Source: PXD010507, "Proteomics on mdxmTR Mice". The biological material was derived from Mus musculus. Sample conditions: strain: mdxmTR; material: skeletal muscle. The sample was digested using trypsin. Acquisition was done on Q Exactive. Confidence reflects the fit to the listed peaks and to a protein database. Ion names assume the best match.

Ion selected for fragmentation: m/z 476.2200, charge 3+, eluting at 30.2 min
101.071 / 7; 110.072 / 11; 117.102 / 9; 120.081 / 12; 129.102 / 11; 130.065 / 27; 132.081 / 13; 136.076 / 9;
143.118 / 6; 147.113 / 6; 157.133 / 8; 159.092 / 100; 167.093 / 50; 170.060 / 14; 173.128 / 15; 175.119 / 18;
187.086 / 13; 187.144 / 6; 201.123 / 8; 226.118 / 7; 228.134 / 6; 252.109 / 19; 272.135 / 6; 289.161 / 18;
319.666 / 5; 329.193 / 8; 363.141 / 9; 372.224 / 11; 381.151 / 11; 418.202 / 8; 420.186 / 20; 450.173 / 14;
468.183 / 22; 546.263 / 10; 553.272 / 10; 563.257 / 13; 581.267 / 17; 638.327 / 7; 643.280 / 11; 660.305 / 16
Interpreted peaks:
159.092,imm W
167.093,a1
468.183,b4
252.109,b2
289.161,y2
175.119,y1
581.267,b5
660.305,y5
173.128,int SL-CO
450.173,b4-H2O
563.257,b5-H2O
110.072,imm H
643.280,y5-NH3
381.151,b3
546.263,y4
553.272,a5
363.141,b3-H2O
418.202,y3
201.123,int SL
101.071,imm Q
272.135,y2-NH3
Possible sequences:
  [Carbamidomethyl]-HGESLWNQENR: possible, 60%
  H[Carbamidomethyl]GESLWNQENR: unlikely, 15%
The site of the modification is ambiguous.